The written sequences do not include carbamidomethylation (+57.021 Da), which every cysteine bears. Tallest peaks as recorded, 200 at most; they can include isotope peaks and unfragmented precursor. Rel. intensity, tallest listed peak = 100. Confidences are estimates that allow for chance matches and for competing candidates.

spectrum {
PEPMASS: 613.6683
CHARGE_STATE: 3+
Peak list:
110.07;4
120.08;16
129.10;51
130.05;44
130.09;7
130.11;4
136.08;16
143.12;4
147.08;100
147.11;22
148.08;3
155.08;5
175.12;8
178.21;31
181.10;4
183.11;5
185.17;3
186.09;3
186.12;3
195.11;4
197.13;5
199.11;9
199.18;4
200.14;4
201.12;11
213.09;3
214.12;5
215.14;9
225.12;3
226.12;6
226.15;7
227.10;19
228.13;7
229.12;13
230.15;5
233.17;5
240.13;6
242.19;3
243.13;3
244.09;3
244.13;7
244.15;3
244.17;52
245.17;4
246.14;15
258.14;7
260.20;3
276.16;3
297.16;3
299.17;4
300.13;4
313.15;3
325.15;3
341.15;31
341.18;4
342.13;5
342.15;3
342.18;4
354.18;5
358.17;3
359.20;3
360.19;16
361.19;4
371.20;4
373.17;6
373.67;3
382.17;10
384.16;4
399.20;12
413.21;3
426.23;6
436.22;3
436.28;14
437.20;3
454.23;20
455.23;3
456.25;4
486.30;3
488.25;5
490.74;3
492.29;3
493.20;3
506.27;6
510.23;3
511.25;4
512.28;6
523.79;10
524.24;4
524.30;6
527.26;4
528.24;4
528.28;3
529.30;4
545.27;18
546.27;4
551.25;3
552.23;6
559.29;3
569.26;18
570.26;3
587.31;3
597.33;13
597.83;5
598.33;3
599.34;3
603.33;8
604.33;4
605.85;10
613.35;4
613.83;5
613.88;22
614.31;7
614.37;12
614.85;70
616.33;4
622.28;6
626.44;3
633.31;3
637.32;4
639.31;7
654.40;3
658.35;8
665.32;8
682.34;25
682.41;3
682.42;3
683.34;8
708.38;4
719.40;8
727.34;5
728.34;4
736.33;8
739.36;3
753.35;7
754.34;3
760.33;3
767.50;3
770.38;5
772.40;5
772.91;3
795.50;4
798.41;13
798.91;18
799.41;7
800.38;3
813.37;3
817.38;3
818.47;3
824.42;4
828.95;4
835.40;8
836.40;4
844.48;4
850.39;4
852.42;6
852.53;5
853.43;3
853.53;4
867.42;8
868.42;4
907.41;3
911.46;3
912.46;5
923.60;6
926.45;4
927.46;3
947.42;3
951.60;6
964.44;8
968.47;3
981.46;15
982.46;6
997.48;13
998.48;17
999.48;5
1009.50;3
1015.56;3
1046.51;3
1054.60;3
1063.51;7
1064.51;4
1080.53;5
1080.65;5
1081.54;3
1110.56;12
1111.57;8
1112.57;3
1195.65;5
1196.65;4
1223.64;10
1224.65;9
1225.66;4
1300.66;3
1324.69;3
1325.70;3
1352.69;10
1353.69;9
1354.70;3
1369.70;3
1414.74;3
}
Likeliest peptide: unassigned

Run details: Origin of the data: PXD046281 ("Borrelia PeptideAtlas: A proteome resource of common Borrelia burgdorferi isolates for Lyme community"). Sample organism: Borreliella burgdorferi.